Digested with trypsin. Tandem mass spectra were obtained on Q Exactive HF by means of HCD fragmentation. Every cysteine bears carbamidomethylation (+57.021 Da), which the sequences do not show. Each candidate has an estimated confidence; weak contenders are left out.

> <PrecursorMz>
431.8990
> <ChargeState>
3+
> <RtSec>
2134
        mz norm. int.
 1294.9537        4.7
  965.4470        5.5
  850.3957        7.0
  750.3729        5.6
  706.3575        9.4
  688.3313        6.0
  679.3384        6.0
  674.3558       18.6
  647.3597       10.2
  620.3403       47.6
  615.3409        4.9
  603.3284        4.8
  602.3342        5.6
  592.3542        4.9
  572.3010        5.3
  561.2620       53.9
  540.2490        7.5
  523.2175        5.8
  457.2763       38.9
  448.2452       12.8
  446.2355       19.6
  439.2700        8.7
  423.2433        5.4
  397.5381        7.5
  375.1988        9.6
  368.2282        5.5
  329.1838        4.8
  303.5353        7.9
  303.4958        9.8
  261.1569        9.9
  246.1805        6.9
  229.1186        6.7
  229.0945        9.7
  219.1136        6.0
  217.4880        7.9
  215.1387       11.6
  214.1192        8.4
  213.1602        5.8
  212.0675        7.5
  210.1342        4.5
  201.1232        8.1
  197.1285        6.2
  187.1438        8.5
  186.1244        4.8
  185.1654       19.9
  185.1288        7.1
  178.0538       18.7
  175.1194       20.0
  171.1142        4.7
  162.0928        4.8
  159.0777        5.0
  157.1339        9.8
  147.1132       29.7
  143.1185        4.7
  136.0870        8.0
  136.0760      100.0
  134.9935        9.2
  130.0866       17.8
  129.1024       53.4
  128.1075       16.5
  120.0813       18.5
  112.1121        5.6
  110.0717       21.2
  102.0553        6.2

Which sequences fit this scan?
{"KGVTAYLDANNK": "99%"}

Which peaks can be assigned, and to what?
y1 (147.1132), y2 (261.1569), y3 (375.1988), y4 (446.2355), y5 (561.2620), b2 (186.1244), b5 (457.2763), b6 (620.3403), y1-H2O (129.1024), y1-NH3 (130.0866), b4-H2O (368.2282), b5-H2O (439.2700), b6-H2O (602.3342), int VT (201.1232), int NN (229.0945), int LD (229.1186), int GVTA (329.1838), immonium Y (136.0760)